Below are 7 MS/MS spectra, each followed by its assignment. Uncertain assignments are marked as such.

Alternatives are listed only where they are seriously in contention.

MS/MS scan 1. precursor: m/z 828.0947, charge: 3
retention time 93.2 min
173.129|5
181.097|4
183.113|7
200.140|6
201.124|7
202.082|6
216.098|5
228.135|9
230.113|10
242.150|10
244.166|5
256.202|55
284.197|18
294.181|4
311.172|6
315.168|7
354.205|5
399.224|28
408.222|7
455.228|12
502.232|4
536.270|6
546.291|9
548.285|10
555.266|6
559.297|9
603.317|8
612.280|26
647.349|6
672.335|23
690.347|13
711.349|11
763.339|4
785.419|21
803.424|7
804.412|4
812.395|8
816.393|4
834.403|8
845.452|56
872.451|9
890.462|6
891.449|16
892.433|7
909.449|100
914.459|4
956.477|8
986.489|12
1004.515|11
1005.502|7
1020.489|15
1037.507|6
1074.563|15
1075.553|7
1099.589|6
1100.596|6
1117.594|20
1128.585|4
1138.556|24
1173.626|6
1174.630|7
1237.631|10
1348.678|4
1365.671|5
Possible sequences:
- (+57.02)-LLDFGSLSNLQVTQPTVGM(+15.99)NFK - 75%
Annotated peaks:
173.129|5 [internal-SL-CO]
181.097|4 [unknown]
183.113|7 [internal-SL-H2O]
200.140|6 [internal-NL-CO]
201.124|7 [internal-SL]
202.082|6 [internal-SN]
216.098|5 [unknown]
228.135|9 [internal-NL]
230.113|10 [internal-TQ]
242.150|10 [internal-LQ]
244.166|5 [unknown]
256.202|55 [a2]
284.197|18 [b2]
294.181|4 [y2]
311.172|6 [unknown]
315.168|7 [internal-LSN]
354.205|5 [unknown]
399.224|28 [b3]
408.222|7 [y3]
455.228|12 [y8++]
502.232|4 [internal-PTVGM(+15.99)]
536.270|6 [unknown]
546.291|9 [b4]
548.285|10 [y5-CH4SO]
555.266|6 [y4]
559.297|9 [unknown]
603.317|8 [b5]
612.280|26 [y5]
647.349|6 [y6-CH4SO]
672.335|23 [b6-H2O]
690.347|13 [b6]
711.349|11 [y6]
763.339|4 [unknown]
785.419|21 [b7-H2O]
803.424|7 [b7]
804.412|4 [unknown]
812.395|8 [y7]
816.393|4 [unknown]
834.403|8 [unknown]
845.452|56 [y8-CH4SO]
872.451|9 [b8-H2O]
890.462|6 [b8]
891.449|16 [y8-H2O]
892.433|7 [y8-NH3]
909.449|100 [y8]
914.459|4 [unknown]
956.477|8 [unknown]
986.489|12 [b9-H2O]
1004.515|11 [b9]
1005.502|7 [unknown]
1020.489|15 [y9-NH3]
1037.507|6 [y9]
1074.563|15 [y10-CH4SO]
1075.553|7 [unknown]
1099.589|6 [b10-H2O]
1100.596|6 [b10-H2O iso1]
1117.594|20 [b10]
1128.585|4 [unknown]
1138.556|24 [y10]
1173.626|6 [y11-CH4SO]
1174.630|7 [y11-CH4SO iso1]
1237.631|10 [y11]
1348.678|4 [unknown]
1365.671|5 [y12]

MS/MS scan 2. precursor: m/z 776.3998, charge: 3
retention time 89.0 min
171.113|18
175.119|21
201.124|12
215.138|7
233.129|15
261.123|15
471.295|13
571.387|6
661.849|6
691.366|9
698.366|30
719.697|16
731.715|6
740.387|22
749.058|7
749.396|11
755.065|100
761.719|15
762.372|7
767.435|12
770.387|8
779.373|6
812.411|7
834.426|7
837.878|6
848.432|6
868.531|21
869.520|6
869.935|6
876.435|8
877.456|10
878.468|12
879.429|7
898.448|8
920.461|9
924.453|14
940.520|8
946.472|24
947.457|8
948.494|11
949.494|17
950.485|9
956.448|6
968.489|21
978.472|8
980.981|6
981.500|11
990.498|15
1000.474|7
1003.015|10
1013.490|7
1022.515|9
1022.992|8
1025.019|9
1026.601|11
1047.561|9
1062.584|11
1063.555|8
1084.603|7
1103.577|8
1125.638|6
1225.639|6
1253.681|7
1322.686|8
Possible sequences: no confident match

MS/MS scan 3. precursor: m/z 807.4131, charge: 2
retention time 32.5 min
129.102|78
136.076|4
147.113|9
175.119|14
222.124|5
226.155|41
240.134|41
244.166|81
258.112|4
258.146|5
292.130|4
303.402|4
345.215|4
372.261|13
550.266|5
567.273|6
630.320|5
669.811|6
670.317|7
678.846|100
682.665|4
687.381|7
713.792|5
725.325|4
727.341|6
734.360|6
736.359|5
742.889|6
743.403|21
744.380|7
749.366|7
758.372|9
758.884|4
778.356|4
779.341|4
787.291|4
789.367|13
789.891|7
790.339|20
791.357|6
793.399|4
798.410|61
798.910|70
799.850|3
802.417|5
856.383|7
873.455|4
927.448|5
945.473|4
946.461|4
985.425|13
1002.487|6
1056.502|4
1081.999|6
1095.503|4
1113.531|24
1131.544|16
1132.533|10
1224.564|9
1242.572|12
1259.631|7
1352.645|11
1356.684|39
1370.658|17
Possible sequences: no peptide assigned

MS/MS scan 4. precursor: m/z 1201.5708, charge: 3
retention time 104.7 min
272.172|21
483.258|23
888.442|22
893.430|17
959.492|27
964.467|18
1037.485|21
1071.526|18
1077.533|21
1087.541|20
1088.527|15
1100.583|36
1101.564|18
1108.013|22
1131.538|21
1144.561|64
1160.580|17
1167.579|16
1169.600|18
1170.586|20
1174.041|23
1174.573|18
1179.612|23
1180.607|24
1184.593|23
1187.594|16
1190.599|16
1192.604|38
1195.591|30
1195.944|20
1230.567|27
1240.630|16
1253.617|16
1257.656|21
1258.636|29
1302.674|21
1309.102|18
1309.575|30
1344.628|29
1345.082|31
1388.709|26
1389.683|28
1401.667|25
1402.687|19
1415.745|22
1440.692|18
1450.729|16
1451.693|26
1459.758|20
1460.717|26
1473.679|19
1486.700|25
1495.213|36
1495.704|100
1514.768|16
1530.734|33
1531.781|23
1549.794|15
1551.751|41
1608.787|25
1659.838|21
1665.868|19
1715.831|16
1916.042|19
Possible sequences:
- ASGATILSTLANLEGEETFEAAM(+15.99)LGQAEEVVQER + a sodium ion in place of a proton (+21.982 Da) (site open) - 40%
Annotated peaks:
272.172|21 [unknown]
483.258|23 [b6-H2O]
888.442|22 [y7]
893.430|17 [unknown]
959.492|27 [y8]
964.467|18 [unknown]
1037.485|21 [unknown]
1071.526|18 [unknown]
1077.533|21 [unknown]
1087.541|20 [y9]
1088.527|15 [unknown]
1100.583|36 [b12]
1101.564|18 [unknown]
1108.013|22 [unknown]
1131.538|21 [unknown]
1144.561|64 [y10]
1160.580|17 [unknown]
1167.579|16 [unknown]
1169.600|18 [unknown]
1170.586|20 [unknown]
1174.041|23 [unknown]
1174.573|18 [unknown]
1179.612|23 [unknown]
1180.607|24 [unknown]
1184.593|23 [unknown]
1187.594|16 [unknown]
1190.599|16 [unknown]
1192.604|38 [unknown]
1195.591|30 [parent-H2O+++]
1195.944|20 [unknown]
1230.567|27 [unknown]
1240.630|16 [y11-NH3]
1253.617|16 [unknown]
1257.656|21 [y11]
1258.636|29 [unknown]
1302.674|21 [unknown]
1309.102|18 [y23++]
1309.575|30 [unknown]
1344.628|29 [y24++]
1345.082|31 [unknown]
1388.709|26 [unknown]
1389.683|28 [unknown]
1401.667|25 [unknown]
1402.687|19 [unknown]
1415.745|22 [unknown]
1440.692|18 [unknown]
1450.729|16 [unknown]
1451.693|26 [y26++]
1459.758|20 [unknown]
1460.717|26 [unknown]
1473.679|19 [unknown]
1486.700|25 [y27-NH3++]
1495.213|36 [y27++]
1495.704|100 [y27++ iso1]
1514.768|16 [unknown]
1530.734|33 [unknown]
1531.781|23 [unknown]
1549.794|15 [unknown]
1551.751|41 [y28++]
1608.787|25 [unknown]
1659.838|21 [unknown]
1665.868|19 [unknown]
1715.831|16 [unknown]
1916.042|19 [unknown]

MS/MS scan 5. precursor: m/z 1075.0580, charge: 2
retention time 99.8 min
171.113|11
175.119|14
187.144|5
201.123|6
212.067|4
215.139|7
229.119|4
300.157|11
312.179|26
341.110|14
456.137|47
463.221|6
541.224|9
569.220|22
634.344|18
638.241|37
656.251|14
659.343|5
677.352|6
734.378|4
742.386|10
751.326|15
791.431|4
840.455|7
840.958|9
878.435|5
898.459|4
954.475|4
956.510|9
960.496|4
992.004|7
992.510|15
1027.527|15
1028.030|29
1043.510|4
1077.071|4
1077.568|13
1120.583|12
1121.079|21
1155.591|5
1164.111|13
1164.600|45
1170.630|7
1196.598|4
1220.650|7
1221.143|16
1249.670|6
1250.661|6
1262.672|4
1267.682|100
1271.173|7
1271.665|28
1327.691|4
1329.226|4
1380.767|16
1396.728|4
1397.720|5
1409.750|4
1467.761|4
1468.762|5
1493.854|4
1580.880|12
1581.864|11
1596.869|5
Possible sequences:
- N(-17.03)NEDISIIPPLFTVSVDHR - 35%
- NN(-17.03)EDISIIPPLFTVSVDHR - 35%
Annotated peaks, taking the likeliest candidate:
171.113|11 [unknown]
175.119|14 [y1]
187.144|5 [unknown]
201.123|6 [internal-IS]
212.067|4 [b2]
215.139|7 [unknown]
229.119|4 [internal-DI]
300.157|11 [unknown]
312.179|26 [y2]
341.110|14 [b3]
456.137|47 [b4]
463.221|6 [unknown]
541.224|9 [a5]
569.220|22 [b5]
634.344|18 [y11++]
638.241|37 [b6-H2O]
656.251|14 [b6]
659.343|5 [unknown]
677.352|6 [unknown]
734.378|4 [unknown]
742.386|10 [unknown]
751.326|15 [b7-H2O]
791.431|4 [unknown]
840.455|7 [unknown]
840.958|9 [unknown]
878.435|5 [unknown]
898.459|4 [unknown]
954.475|4 [unknown]
956.510|9 [unknown]
960.496|4 [y8]
992.004|7 [unknown]
992.510|15 [unknown]
1027.527|15 [unknown]
1028.030|29 [unknown]
1043.510|4 [unknown]
1077.071|4 [unknown]
1077.568|13 [unknown]
1120.583|12 [unknown]
1121.079|21 [unknown]
1155.591|5 [unknown]
1164.111|13 [unknown]
1164.600|45 [unknown]
1170.630|7 [y10]
1196.598|4 [unknown]
1220.650|7 [unknown]
1221.143|16 [unknown]
1249.670|6 [y11-H2O]
1250.661|6 [y11-NH3]
1262.672|4 [unknown]
1267.682|100 [y11]
1271.173|7 [unknown]
1271.665|28 [unknown]
1327.691|4 [unknown]
1329.226|4 [unknown]
1380.767|16 [y12]
1396.728|4 [unknown]
1397.720|5 [unknown]
1409.750|4 [unknown]
1467.761|4 [unknown]
1468.762|5 [unknown]
1493.854|4 [y13]
1580.880|12 [y14]
1581.864|11 [unknown]
1596.869|5 [unknown]

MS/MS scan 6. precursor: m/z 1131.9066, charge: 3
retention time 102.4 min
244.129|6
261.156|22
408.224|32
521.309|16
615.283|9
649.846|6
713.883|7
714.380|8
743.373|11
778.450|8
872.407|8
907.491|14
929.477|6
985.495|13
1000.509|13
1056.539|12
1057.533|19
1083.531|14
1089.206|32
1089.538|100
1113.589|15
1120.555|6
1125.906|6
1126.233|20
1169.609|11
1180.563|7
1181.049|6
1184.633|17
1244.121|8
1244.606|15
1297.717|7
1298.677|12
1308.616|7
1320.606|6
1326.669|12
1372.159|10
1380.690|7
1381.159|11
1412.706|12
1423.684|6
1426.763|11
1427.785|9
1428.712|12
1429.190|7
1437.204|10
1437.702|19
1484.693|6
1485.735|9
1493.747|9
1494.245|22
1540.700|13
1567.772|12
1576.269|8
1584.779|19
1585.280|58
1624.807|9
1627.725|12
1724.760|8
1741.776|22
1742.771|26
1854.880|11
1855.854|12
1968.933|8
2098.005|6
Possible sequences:
- KPPTFGDASVIALELLNSGYEFDEGSIIFNK with a sodium ion in place of a proton (+21.982 Da) (unlocalised) - 90%
Annotated peaks:
244.129|6 [y2-NH3]
261.156|22 [y2]
408.224|32 [y3]
521.309|16 [y4]
615.283|9 [internal-PPTFGD]
649.846|6 [unknown]
713.883|7 [b14++]
714.380|8 [b14++ iso1]
743.373|11 [b7]
778.450|8 [y7]
872.407|8 [unknown]
907.491|14 [y8]
929.477|6 [unknown]
985.495|13 [unknown]
1000.509|13 [b10]
1056.539|12 [unknown]
1057.533|19 [unknown]
1083.531|14 [unknown]
1089.206|32 [y30+++]
1089.538|100 [y30+++ iso1]
1113.589|15 [b11]
1120.555|6 [unknown]
1125.906|6 [parent-H2O+++]
1126.233|20 [parent-NH3+++]
1169.609|11 [unknown]
1180.563|7 [unknown]
1181.049|6 [unknown]
1184.633|17 [b12]
1244.121|8 [b23++]
1244.606|15 [unknown]
1297.717|7 [b13]
1298.677|12 [unknown]
1308.616|7 [b24++]
1320.606|6 [y11]
1326.669|12 [unknown]
1372.159|10 [b26-NH3++]
1380.690|7 [unknown]
1381.159|11 [unknown]
1412.706|12 [unknown]
1423.684|6 [unknown]
1426.763|11 [b14]
1427.785|9 [unknown]
1428.712|12 [unknown]
1429.190|7 [unknown]
1437.204|10 [b27++]
1437.702|19 [b27++ iso1]
1484.693|6 [unknown]
1485.735|9 [y27++]
1493.747|9 [b28++]
1494.245|22 [b28++ iso1]
1540.700|13 [y13]
1567.772|12 [unknown]
1576.269|8 [y29-NH3++]
1584.779|19 [y29++]
1585.280|58 [y29++ iso1]
1624.807|9 [y30-NH3++]
1627.725|12 [y14]
1724.760|8 [y15-NH3]
1741.776|22 [y15]
1742.771|26 [y15 iso1]
1854.880|11 [y16]
1855.854|12 [unknown]
1968.933|8 [unknown]
2098.005|6 [unknown]

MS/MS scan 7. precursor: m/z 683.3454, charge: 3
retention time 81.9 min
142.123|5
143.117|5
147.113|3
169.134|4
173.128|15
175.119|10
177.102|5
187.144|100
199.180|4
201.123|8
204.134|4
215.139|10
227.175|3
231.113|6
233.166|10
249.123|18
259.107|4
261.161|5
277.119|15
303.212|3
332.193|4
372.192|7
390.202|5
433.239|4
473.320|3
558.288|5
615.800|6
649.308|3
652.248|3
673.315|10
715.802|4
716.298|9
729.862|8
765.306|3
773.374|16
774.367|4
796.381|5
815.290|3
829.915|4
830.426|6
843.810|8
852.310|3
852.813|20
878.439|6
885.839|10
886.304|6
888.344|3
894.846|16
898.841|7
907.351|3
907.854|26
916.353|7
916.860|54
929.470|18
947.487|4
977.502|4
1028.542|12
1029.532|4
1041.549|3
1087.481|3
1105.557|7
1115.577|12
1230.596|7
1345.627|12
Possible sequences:
- EFLLSLDDSVD(-18.01)ETEAVKR - 35%
- EFLLSLDDSVDET(-18.01)EAVKR - 20%
- EFLLSLDDSVDE(-18.01)TEAVKR - 15%
- EFLLSLDDSVDETE(-18.01)AVKR - 15%
Annotated peaks, taking the likeliest candidate:
142.123|5 [unknown]
143.117|5 [unknown]
147.113|3 [unknown]
169.134|4 [unknown]
173.128|15 [unknown]
175.119|10 [y1]
177.102|5 [unknown]
187.144|100 [unknown]
199.180|4 [unknown]
201.123|8 [unknown]
204.134|4 [unknown]
215.139|10 [unknown]
227.175|3 [unknown]
231.113|6 [unknown]
233.166|10 [unknown]
249.123|18 [a2]
259.107|4 [b2-H2O]
261.161|5 [unknown]
277.119|15 [b2]
303.212|3 [y2]
332.193|4 [unknown]
372.192|7 [b3-H2O]
390.202|5 [b3]
433.239|4 [unknown]
473.320|3 [y4]
558.288|5 [y10++]
615.800|6 [y11++]
649.308|3 [unknown]
652.248|3 [unknown]
673.315|10 [y12++]
715.802|4 [unknown]
716.298|9 [unknown]
729.862|8 [y13++]
765.306|3 [unknown]
773.374|16 [y14++]
774.367|4 [unknown]
796.381|5 [unknown]
815.290|3 [unknown]
829.915|4 [y15++]
830.426|6 [unknown]
843.810|8 [unknown]
852.310|3 [unknown]
852.813|20 [unknown]
878.439|6 [unknown]
885.839|10 [unknown]
886.304|6 [unknown]
888.344|3 [unknown]
894.846|16 [unknown]
898.841|7 [unknown]
907.351|3 [unknown]
907.854|26 [unknown]
916.353|7 [unknown]
916.860|54 [unknown]
929.470|18 [y8]
947.487|4 [unknown]
977.502|4 [unknown]
1028.542|12 [y9]
1029.532|4 [unknown]
1041.549|3 [unknown]
1087.481|3 [unknown]
1105.557|7 [unknown]
1115.577|12 [y10]
1230.596|7 [y11]
1345.627|12 [b12]

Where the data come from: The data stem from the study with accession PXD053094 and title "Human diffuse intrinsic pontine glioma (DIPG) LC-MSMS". Derived from Homo sapiens. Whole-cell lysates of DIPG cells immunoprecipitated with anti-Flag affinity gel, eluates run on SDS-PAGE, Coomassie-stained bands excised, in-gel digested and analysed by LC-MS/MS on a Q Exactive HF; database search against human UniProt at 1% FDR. Sample conditions: material: anti-Flag immunoprecipitate from whole-cell lysate; extract: Flag affinity pull-down, SDS-PAGE gel bands. Protein cleavage by trypsin. Spectra were acquired by HCD fragmentation; the instrument was Q Exactive HF.